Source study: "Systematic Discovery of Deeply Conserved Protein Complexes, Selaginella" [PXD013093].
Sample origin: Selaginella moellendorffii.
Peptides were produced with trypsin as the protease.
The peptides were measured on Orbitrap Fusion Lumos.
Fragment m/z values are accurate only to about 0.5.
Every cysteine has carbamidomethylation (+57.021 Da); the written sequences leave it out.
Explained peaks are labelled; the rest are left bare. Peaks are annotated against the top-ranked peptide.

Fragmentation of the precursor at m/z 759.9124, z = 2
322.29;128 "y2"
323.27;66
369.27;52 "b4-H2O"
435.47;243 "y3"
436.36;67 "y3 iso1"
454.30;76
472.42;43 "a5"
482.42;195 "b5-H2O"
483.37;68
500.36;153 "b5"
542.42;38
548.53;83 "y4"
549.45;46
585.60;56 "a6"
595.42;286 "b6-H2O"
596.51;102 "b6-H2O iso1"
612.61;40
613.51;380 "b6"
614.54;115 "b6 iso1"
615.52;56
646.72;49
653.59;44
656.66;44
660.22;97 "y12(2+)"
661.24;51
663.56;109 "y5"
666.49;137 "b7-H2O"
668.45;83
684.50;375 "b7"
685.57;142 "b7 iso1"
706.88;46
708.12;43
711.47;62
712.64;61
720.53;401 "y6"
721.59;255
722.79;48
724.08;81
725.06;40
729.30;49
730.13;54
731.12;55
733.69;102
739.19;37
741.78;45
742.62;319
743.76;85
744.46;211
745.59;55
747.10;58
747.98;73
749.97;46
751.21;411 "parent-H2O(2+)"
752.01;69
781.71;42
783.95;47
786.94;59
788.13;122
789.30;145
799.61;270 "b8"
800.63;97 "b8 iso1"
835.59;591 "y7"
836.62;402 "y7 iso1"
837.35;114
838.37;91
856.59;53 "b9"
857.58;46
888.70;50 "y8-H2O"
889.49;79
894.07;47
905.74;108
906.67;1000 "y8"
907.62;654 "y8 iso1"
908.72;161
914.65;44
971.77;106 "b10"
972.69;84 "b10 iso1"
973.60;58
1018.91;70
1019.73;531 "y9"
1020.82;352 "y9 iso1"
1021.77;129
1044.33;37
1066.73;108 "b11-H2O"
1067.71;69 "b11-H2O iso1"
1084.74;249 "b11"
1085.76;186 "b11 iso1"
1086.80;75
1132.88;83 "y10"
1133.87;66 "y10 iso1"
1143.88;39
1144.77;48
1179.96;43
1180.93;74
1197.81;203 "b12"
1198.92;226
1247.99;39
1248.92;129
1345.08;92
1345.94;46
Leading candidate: SLADLLADGDILFR
Match confidence: confident, 99%
Calculated monoisotopic mass: 1517.8090 Da | Precursor mass error: +0.8 ppm | Cleavages seen: 10 of 13 | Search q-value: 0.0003 | Measured neutral mass: 1517.810 Da